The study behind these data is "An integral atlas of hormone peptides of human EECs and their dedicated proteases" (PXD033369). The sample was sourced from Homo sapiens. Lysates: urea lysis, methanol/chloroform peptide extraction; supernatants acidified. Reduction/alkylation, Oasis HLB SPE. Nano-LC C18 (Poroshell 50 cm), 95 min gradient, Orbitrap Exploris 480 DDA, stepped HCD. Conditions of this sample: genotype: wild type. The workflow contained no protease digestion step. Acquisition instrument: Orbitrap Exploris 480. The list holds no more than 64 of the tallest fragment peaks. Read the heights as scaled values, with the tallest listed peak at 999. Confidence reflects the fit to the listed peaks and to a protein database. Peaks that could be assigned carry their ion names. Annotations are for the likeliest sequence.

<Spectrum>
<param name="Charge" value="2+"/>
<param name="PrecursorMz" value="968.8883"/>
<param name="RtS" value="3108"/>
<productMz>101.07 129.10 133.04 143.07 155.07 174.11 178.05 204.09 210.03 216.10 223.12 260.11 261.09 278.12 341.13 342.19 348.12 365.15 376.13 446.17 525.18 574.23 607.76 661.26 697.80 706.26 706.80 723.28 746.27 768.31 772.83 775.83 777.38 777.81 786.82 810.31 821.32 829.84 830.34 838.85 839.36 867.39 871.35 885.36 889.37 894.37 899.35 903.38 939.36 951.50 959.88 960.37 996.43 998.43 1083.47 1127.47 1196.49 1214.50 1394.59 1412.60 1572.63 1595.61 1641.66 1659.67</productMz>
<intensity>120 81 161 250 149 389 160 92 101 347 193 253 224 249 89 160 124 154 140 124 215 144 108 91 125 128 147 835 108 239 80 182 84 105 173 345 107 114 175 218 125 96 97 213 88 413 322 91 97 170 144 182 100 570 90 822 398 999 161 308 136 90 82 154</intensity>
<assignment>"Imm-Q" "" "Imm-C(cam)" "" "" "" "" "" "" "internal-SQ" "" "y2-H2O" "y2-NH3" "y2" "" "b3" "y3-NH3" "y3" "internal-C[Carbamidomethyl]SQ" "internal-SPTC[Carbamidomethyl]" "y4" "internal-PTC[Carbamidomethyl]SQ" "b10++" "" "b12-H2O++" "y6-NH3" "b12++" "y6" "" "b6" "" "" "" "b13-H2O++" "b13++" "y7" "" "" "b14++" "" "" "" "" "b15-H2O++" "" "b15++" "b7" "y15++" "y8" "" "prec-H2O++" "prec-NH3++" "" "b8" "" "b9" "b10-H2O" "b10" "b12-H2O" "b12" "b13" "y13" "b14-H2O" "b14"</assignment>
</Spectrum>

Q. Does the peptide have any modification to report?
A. Yep: carbamidomethylation on C4 and carbamidomethylation on C13.

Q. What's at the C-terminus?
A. M = methionine.

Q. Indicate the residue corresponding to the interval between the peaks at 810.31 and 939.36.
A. The residue mass of glutamate (E) is 129.04, which matches the gap of 129.05.

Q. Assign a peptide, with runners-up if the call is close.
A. {"MPIC[Carbamidomethyl]EHMVESPTC[Carbamidomethyl]SQM": "very high, 99%"}